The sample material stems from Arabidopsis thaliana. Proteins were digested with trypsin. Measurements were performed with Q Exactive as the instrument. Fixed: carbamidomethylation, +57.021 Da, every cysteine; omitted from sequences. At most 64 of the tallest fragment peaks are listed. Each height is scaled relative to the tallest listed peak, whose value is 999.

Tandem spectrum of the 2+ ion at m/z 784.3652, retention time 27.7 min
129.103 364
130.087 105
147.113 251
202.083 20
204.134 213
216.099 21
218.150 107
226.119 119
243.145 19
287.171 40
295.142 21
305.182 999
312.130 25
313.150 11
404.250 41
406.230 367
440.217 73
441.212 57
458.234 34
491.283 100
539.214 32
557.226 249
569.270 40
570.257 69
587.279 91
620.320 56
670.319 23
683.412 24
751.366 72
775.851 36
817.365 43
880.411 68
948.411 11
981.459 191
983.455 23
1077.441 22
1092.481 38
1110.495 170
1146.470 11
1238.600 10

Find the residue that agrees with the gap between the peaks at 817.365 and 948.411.
A residue mass of 131.040, that of methionine (M), matches the observed gap of 131.046.

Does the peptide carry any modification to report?
No, nothing to report.

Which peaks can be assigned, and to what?
mz,ion
147.113,y1 +K
218.150,y2 +A
305.182,y3 +S
404.250,y4 +V
491.283,y5 +S
620.320,y6 +E
751.366,y7 +M
880.411,y8 +E
981.459,y9 +T
1110.495,y10 +E
1238.600,y11 +K
216.099,b3 +AGS
458.234,b5 +NK
587.279,b6 +E
817.365,b8 +TE
948.411,b9 +M
1077.441,b10 +E
129.103,y1-H2O
130.087,y1-NH3
287.171,y3-H2O
1092.481,y10-H2O
312.130,b4-H2O
441.212,b5-NH3
569.270,b6-H2O
570.257,b6-NH3
670.319,b7-H2O
1146.470,b11-H2O
775.851,p-NH3++
202.083,internal SN
243.145,internal NK

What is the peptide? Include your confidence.
AGSNKETEMESVSAK
Conf.: 99%

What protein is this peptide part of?
ABC transporter G family member 35 (ABCG35, Q7PC86), residues 814 to 828 (shared; other genes: 3).

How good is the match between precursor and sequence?
Calculation gives m/z 784.3671, hence an error of -2.4 ppm.

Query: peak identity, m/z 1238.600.
That's y11 at m/z 1238.600, in other words the last 11 residues (KETEMESVSAK), charge 1+.

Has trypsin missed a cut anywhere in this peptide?
1, after K5.